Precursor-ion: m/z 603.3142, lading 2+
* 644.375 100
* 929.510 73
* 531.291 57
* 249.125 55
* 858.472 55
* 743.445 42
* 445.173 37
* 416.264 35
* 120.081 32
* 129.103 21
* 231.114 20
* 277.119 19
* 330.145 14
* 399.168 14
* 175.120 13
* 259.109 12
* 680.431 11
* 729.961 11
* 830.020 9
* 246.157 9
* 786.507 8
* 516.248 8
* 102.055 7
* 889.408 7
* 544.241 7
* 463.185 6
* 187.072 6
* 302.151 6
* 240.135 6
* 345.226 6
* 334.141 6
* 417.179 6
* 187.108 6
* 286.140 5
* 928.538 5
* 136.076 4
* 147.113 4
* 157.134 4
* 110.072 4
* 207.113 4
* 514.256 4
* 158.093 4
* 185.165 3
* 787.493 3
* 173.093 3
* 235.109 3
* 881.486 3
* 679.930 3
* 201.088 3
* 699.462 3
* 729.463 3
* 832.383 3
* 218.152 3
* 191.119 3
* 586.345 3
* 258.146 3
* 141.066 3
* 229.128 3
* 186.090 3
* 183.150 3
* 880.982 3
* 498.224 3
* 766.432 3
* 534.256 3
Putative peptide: EFADVLDAVAR
How sure: confident
Competing matches: -
Elemental formula: C53H84N14O18
Matched intensity: 73%
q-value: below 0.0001
Protein's organism: Nitratidesulfovibrio vulgaris
Observed mass: 1204.614 Da
Residues the ladder does not order: E1-F2
Ions assigned:
* 644.375 100 y(6)
* 929.510 73 y(9)
* 531.291 57 y(5)
* 249.125 55 a(2)
* 858.472 55 y(8)
* 743.445 42 y(7)
* 445.173 37 b(4)-H2O
* 416.264 35 y(4)
* 120.081 32 Imm-F
* 129.103 21 ?
* 231.114 20 ?
* 277.119 19 b(2)
* 330.145 14 b(3)-H2O
* 399.168 14 ?
* 175.120 13 y(1)
* 259.109 12 b(2)-H2O
* 680.431 11 ?
* 729.961 11 ?
* 830.020 9 ?
* 246.157 9 y(2)
* 786.507 8 ?
* 516.248 8 ?
* 102.055 7 a(1)
* 889.408 7 ?
* 544.241 7 b(5)-H2O
* 463.185 6 b(4)
* 187.072 6 int(AD)
* 302.151 6 ?
* 240.135 6 ?
* 345.226 6 y(3)
* 334.141 6 int(FAD)
* 417.179 6 ?
* 187.108 6 ?
* 286.140 5 int(ADV)
* 928.538 5 ?
* 136.076 4 ?
* 147.113 4 ?
* 157.134 4 ?
* 110.072 4 ?
* 207.113 4 ?
* 514.256 4 ?
* 158.093 4 y(1)-NH3
* 185.165 3 ?
* 787.493 3 ?
* 173.093 3 ?
* 235.109 3 ?
* 881.486 3 ?
* 679.930 3 ?
* 201.088 3 ?
* 699.462 3 ?
* 729.463 3 ?
* 832.383 3 ?
* 218.152 3 ?
* 191.119 3 ?
* 586.345 3 ?
* 258.146 3 ?
* 141.066 3 ?
* 229.128 3 y(2)-NH3
* 186.090 3 ?
* 183.150 3 ?
* 880.982 3 ?
* 498.224 3 ?
* 766.432 3 ?
* 534.256 3 ?

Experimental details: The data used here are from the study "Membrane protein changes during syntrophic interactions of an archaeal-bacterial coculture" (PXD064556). The study's record names Nitratidesulfovibrio vulgaris str. Hildenborough and Methanococcus maripaludis S2. Sample conditions: material: whole cells; medium: CCMA medium, anaerobic, 37 °C; time: stationary phase. Protease used: trypsin. Instrument: Orbitrap Exploris 480 (fragmentation by HCD).